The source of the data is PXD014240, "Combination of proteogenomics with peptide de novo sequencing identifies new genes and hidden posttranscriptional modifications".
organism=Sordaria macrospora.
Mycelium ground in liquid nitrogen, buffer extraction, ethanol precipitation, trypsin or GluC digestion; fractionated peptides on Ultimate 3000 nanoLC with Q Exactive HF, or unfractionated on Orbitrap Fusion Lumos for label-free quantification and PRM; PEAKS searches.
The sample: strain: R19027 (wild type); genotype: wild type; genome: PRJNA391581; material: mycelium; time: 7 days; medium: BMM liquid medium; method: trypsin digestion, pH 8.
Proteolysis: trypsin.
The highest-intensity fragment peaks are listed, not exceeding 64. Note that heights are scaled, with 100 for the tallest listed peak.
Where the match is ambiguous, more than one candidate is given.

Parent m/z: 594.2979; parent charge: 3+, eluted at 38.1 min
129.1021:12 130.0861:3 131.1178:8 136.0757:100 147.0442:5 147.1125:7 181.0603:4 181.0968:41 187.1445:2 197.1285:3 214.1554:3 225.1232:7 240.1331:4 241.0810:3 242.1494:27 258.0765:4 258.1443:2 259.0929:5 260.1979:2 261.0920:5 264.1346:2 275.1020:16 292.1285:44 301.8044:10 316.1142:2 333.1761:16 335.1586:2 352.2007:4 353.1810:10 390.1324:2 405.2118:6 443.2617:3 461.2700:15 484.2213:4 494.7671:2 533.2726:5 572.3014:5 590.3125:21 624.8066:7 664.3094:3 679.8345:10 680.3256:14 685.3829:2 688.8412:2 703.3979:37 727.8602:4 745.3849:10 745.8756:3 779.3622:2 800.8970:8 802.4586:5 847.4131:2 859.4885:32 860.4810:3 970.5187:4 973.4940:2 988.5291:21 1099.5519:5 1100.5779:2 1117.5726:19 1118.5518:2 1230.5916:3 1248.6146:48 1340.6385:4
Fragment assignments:
y1-18 129.1021
y1-17 130.0861
immonium Y 136.0757
y1 147.1125
int(QL-28) 214.1554
int(EE-18) 241.0810
int(QL) 242.1494
y2-18 258.1443
int(EE) 259.0929
int(ME) 261.0920
a2 264.1346
b2-17 275.1020
b2 292.1285
int(EEG) 316.1142
y3 333.1761
y6^2 352.2007
int(MEE) 390.1324
b3 405.2118
y4-18 443.2617
y4 461.2700
y9^2 494.7671
b4 533.2726
y5-18 572.3014
y5 590.3125
y11^2 624.8066
b5 664.3094
y12-18^2 679.8345
y12-17^2 680.3256
y6-18 685.3829
y12^2 688.8412
y6 703.3979
y13^2 745.3849
y14-17^2 800.8970
y7 802.4586
y8 859.4885
y9-18 970.5187
y9 988.5291
y10-18 1099.5519
y10 1117.5726
y11-18 1230.5916
y11 1248.6146
Best hit: YQLQMEEGVIEKGEK
Estimated probability: 99%
Modified residues: none
Formula: C77H125N19O27S
Calculated mass: 1779.8713 Da
Mass error: +0.3 ppm
Bonds covered: 12 of 14
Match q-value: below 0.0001
Source protein: Phosphoribosylaminoimidazole carboxylase (SMACR_02914, A0A8S9A0F3)
Organism: Sordaria macrospora
Residues whose order the peaks leave open: Y1-Q2, G13-E14